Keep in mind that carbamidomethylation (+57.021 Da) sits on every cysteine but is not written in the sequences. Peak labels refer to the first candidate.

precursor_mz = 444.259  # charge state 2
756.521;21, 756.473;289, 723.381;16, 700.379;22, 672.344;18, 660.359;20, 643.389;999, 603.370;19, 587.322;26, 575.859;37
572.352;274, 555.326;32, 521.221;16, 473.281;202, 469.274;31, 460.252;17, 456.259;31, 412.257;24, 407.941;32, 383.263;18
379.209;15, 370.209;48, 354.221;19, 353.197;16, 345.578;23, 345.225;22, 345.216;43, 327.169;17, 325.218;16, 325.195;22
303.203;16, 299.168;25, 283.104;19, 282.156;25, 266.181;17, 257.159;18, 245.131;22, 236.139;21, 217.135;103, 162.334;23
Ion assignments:
217.135: a2
245.131: b2
257.159: y2-17
345.225: y3
370.209: int(AVQA)
412.257: int(LAVQ)
456.259: y4-17
473.281: y4
555.326: y5-17
572.352: y5
643.389: y6
756.473: y7
Putative IDs:
1. MLAVQAVR, probability 99%
Cleavages seen: 5 of 7 | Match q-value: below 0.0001 | From protein: Quinone oxidoreductase (qor, A0A0H3CEK4) | Protein's organism: Caulobacter vibrioides | Neutral mass: 886.503 Da | Order not shown by the fragments: A6-R8

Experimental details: This sample is of Caulobacter vibrioides NA1000 origin. The study examines how Caulobacter vibrioides delivers copper to its aa3-type and cbb3-type cytochrome c oxidases, including the roles of the FixI ATPase, the PccA chaperone, CtaG and the outer membrane receptor TccA. Label-free proteomics compared whole-cell proteomes of wild type and Cu-trafficking or oxidase mutants, and of cells grown aerobically or microaerobically in PYE medium. Sample details: strain: NA1000; material: whole cells. The proteins underwent trypsin digestion. Tandem mass spectra were obtained on timsTOF Pro.